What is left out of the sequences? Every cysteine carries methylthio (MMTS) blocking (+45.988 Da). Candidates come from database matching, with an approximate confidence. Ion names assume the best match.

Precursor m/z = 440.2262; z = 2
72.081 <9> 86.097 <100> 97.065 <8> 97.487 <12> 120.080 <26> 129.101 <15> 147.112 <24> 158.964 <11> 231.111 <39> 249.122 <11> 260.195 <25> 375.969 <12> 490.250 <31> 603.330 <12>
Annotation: {"147.11": "y1+ +K", "260.20": "y2+ +L", "490.25": "y4+ +DD", "603.33": "y5+ +L", "129.10": "y1-H2O+", "249.12": "a2+", "86.10": "L/I immonium", "120.08": "F immonium"}
Call: EFLDDLK
Confidence: 98%
Theoretical neutral mass: 878.4385 Da
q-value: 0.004
Protein's organism: Saccharomyces cerevisiae
Precursor neutral mass: 878.438 Da
Order not fixed by the main ion series: E1-F2

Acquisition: The sample was prepared from Saccharomyces cerevisiae. Conditions of this sample: material: whole cell lysate, affinity pulldown eluate; medium: YPD; time: mid-exponential phase. The digest was prepared with trypsin. Spectra were acquired on Q Exactive.